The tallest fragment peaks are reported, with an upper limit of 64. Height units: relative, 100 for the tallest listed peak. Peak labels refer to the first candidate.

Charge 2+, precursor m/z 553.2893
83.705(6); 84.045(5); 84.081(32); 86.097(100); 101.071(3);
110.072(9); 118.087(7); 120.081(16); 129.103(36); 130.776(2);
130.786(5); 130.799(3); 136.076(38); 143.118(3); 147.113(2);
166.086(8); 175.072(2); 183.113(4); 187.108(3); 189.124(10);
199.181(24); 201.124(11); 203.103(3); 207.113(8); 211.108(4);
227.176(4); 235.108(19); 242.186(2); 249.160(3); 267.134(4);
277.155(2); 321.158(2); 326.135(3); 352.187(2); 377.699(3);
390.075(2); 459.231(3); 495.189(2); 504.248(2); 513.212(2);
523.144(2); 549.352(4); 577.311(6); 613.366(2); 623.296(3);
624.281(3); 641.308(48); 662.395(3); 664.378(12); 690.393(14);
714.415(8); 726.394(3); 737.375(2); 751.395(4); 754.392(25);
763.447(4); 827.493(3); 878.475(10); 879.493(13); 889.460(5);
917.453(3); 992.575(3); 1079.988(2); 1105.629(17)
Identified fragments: 84.08 imm. K-NH3, 86.10 imm. L/I, 110.07 imm. H, 118.09 y(1), 136.08 imm. Y, 189.12 y(2), 207.11 internal YA-CO, 235.11 internal YA, 242.19 b(2), 249.16 internal IY-CO, 277.16 internal IY, 321.16 b(5)++, 352.19 y(3), 377.70 b(6)++, 459.23 b(7)++, 504.25 b(4), 513.21 internal LM[Oxidation]DH, 577.31 b(5)-CH4SO, 623.30 b(5)-H2O, 624.28 b(5)-NH3, 641.31 b(5), 690.39 b(6)-CH4SO, 726.39 a(6), 754.39 b(6), 889.46 a(7), 917.45 b(7)
Top candidate: KLM[Oxidation]DHIYAV (99%)
Modifications: oxidation on M3
Chemical formula: C50H80N12O14S
Error: +0.3 ppm
Matched intensity: 59%
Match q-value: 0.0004
Protein: Conserved oligomeric Golgi complex subunit 5 (COG5, Q9UP83)
Organism: Homo sapiens

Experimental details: The sample originates from Homo sapiens. Experimental condition: material: leukemic blasts; clinical group: acute myeloid leukemia; extract: MHC class I peptides. Prep note: protease digestion skipped. Instrument used: Q Exactive HF.